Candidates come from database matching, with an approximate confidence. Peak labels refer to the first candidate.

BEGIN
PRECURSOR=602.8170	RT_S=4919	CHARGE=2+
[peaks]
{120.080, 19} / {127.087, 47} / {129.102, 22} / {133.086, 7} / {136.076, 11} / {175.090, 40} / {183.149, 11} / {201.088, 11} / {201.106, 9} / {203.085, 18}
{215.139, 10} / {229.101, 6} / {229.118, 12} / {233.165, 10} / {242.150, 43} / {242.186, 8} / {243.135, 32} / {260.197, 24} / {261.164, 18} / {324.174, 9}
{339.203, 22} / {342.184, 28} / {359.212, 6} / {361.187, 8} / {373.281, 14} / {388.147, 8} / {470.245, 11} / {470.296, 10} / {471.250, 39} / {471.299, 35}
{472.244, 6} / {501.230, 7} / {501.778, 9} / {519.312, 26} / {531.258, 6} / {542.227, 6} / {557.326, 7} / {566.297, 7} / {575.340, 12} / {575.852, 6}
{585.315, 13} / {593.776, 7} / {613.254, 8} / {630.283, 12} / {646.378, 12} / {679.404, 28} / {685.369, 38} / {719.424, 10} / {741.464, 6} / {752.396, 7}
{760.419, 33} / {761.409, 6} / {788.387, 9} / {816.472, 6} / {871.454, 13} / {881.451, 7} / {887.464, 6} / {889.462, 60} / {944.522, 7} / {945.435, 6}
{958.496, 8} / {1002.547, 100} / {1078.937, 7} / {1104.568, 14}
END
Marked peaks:
260.197: y2 +KL
373.281: y3 +I
575.340: y5 +SD
646.378: y6 +A
760.419: y7 +N
889.462: y8 +E
1002.547: y9 +L
501.778: y9^2
203.085: b2 +AM
945.435: b9
242.186: y2-H2O
470.296: y4-H2O
557.326: y5-H2O
871.454: y8-H2O
542.227: b5-NH3
175.090: a2
388.147: internal NASD
Proposed sequence: AMLENASDIKL [near certain]
Mods: none
Chemical formula: C51H89N13O18S
Mass error: +2.1 ppm
Explained intensity: 36%
Bonds covered: 7 of 10
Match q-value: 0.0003
Protein match: ATP-binding cassette sub-family F member 1 (ABCF1, Q8NE71)
Location: 296-306
Precursor neutral mass: 1203.619 Da
Order not shown by the fragments: A1-M2, S7-D8, K10-L11

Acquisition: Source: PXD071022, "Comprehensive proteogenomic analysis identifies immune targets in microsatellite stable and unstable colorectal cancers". The sample derives from Homo sapiens. Experimental condition: material: primary tumor tissue (rectum); clinical group: rectum adenocarcinoma; extract: HLA class I peptides (W6/32 immunoprecipitation). Note that the peptides were measured with no protease digestion. Analysis was carried out on Orbitrap Ascend.